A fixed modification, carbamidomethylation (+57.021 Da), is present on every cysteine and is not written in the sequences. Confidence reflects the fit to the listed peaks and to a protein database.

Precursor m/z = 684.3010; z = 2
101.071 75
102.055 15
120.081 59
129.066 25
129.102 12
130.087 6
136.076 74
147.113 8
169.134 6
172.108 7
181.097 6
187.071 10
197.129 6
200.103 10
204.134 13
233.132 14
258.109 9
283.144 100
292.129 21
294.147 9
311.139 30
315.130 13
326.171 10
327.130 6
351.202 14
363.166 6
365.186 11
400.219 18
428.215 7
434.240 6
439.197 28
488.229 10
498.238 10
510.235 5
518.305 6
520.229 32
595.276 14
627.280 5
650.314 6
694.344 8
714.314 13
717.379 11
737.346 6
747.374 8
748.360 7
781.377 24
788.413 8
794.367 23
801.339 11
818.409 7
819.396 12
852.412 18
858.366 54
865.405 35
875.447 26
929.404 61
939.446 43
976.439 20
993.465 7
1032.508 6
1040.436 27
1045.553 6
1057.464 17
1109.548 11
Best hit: FYQAGSSEM(+15.99)FGK
Confidence: firm, 99%
Modified residues: oxidation on M9 | Intensity explained: 69% | Bond coverage: 10 of 11 | Source protein: GDP-mannose 4,6-dehydratase (rfbD, P72586) | Position in protein: 132-143 | Organism: Synechocystis sp. | Precursor neutral mass: 1366.587 Da | Stretches of unproven order: F1-Y2
Explained peaks: 283.144 a2, 101.071 Q immonium, 136.076 Y immonium, 929.404 y9, 120.081 F immonium, 858.366 y8, 865.405 y9-64, 520.229 y10-18^2+, 311.139 b2, 439.197 b3, 1040.436 y10-17, 129.066 int(AG), 794.367 y8-64, 292.129 int(YQ), 1057.464 y10, 102.055 E immonium, 351.202 y3, 714.314 y6, 204.134 y2, 129.102 y1-18, 801.339 y7, 498.238 y4, 200.103 int(QA), 147.113 y1, 993.465 y10-64, 172.108 int(QA-28), 650.314 y6-64, 434.240 y4-64, 737.346 y7-64, 363.166 int(YQA), 130.087 y1-17, 510.235 b4, 627.280 y5

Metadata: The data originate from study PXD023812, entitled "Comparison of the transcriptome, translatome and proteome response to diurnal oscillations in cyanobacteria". In terms of species, the sample is from Synechocystis sp. PCC 6803 substr. GT-I. Peptides were produced with trypsin as the protease. Acquisition: HCD on Q Exactive HF.